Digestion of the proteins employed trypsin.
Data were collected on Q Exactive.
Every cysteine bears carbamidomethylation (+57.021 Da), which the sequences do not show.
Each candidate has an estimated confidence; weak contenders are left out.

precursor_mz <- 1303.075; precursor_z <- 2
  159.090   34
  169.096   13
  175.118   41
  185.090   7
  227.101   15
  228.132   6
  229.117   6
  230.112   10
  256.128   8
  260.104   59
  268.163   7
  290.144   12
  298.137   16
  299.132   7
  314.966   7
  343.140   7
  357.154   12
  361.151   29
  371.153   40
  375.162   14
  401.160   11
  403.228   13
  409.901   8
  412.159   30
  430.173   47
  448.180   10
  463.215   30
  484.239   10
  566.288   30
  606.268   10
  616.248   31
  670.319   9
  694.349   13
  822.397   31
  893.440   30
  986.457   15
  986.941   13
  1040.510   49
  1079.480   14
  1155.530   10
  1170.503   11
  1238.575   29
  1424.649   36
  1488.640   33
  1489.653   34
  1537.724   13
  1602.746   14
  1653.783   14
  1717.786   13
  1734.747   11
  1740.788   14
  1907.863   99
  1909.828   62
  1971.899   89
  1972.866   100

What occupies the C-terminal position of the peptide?
Arginine (R)

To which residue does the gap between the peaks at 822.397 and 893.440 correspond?
With a residue mass of 71.037, alanine (A) matches the gap of 71.043.

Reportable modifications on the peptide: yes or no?
Yes: oxidation on M12.

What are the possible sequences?
  MQTSWPASDIWM[+15.9949]DFAQQYIDR, 99%

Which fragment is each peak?
imm(W) at 159.090 | internal-PA at 169.096 | y(1) at 175.118 | internal-DI at 229.117 | internal-QT at 230.112 | internal-PAS at 256.128 | b(2) at 260.104 | y(2) at 290.144 | b(3)-H2O at 343.140 | internal-TSW-H2O at 357.154 | b(3) at 361.151 | internal-PASD at 371.153 | internal-TSW at 375.162 | y(3) at 403.228 | b(4)-H2O at 430.173 | b(4) at 448.180 | internal-PASDI at 484.239 | y(4) at 566.288 | b(5)-H2O at 616.248 | y(5) at 694.349 | y(6) at 822.397 | y(7) at 893.440 | y(8) at 1040.510 | y(17)²⁺ at 1079.480 | y(9) at 1155.530 | y(10)-CH4SO at 1238.575 | y(11)-CH4SO at 1424.649 | y(11) at 1488.640 | y(11) M+1 at 1489.653 | y(12)-CH4SO at 1537.724 | y(16) at 1971.899

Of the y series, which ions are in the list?
y1, y2, y3, y4, y5, y6, y7, y8, y9, y11, y16 and y17.

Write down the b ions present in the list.
b2, b3 and b4.